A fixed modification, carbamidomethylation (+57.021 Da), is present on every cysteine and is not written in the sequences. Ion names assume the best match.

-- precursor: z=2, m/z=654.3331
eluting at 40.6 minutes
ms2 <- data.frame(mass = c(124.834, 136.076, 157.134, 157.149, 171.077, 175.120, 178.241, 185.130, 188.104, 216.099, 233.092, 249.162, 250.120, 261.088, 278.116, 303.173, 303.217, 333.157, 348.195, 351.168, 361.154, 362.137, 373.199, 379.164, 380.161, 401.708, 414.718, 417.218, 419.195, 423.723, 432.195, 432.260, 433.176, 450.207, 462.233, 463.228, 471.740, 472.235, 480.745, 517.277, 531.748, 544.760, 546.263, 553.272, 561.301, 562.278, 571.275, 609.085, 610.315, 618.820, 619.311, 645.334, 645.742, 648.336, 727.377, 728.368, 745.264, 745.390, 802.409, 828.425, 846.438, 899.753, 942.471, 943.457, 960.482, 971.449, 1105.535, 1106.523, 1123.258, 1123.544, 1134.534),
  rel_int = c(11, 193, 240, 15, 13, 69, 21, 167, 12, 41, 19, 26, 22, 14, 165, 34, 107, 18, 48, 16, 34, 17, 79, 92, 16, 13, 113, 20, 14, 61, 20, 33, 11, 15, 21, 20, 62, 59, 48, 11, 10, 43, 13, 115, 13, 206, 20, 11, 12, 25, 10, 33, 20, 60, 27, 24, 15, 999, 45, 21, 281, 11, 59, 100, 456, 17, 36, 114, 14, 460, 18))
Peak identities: 745.390 (y6), 1123.544 (y9), 960.482 (y8), 846.438 (y7), 157.134 (a2), 562.278 (y9^2), 136.076 (immonium Y), 185.130 (b2), 278.116 (internal YN), 553.272 (y9-H2O^2), 1106.523 (y9-NH3), 414.718 (y7-H2O^2), 303.217 (y2), 943.457 (y8-NH3), 379.164 (internal YNT), 373.199 (y6^2), 175.120 (y1), 471.740 (y8-H2O^2), 423.723 (y7^2), 648.336 (y5), 472.235 (y8-NH3^2), 942.471 (y8-H2O), 348.195 (b3), 480.745 (y8^2), 216.099 (internal NT), 1105.535 (y9-H2O), 361.154 (internal YNT-H2O), 645.334 (prec-H2O^2), 432.260 (y3), 727.377 (y6-H2O), 618.820 (y10^2), 728.368 (y6-NH3), 250.120 (internal YN-CO), 828.425 (y7-H2O), 571.275 (internal PSEEK), 546.263 (b5-NH3), 561.301 (y4), 188.104 (internal NT-CO)
Putative peptide: AIYNTPSEEKR (very strong, 99%)
Modified residues: none
Error: -0.1 ppm
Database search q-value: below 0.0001
Protein: Vitellogenin-6 (vit-6, P18948)
Organism: Caenorhabditis elegans
Order taken from the database: none

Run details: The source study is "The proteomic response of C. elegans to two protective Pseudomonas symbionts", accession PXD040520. Material from Caenorhabditis elegans was analysed. Experimental condition: material: whole body; genotype: wild type; treatment: Pseudomonas lurida MYb11; time: 12 h post L4 (young adult); medium: peptone-free medium plates. The protease here was trypsin. The measurements used Orbitrap Fusion Lumos as the mass spectrometer and HCD for fragmentation.